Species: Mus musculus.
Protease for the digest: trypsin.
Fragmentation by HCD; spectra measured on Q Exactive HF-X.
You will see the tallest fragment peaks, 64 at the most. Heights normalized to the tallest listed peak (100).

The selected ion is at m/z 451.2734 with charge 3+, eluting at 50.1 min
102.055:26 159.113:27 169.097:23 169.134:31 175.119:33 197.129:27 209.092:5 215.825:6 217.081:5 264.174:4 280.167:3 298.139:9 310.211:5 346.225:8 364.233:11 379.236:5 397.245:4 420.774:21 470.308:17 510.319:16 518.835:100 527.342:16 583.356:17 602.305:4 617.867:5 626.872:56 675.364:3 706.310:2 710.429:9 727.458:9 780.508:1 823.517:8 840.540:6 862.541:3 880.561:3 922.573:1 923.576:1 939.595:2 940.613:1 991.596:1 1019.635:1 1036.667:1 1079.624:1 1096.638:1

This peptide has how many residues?
Residue count: 12.

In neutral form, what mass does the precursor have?
1350.798 Da, which is the difference m/z − 1.00728 multiplied by 3.

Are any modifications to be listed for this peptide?
None.

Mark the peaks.
175.119 y1, 527.342 y4, 264.174 y4^2+, 727.458 y6, 364.233 y6^2+, 840.540 y7, 420.774 y7^2+, 470.308 y8^2+, 1036.667 y9, 518.835 y9^2+, 346.225 y9^3+, 583.356 y10^2+, 626.872 y11^2+, 510.319 y4-NH3, 710.429 y6-NH3, 823.517 y7-NH3, 1019.635 y9-NH3, 617.867 y11-H2O^2+, 169.097 b2-H2O, 298.139 b3-H2O, 159.113 a2, 169.134 int(PV-CO), 197.129 int(PV), 217.081 int(SE), 310.211 int(PVL), 397.245 int(PVLS), 102.055 Imm-E

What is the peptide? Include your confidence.
VSEPVLSLPVRR
Assignment confidence: 99%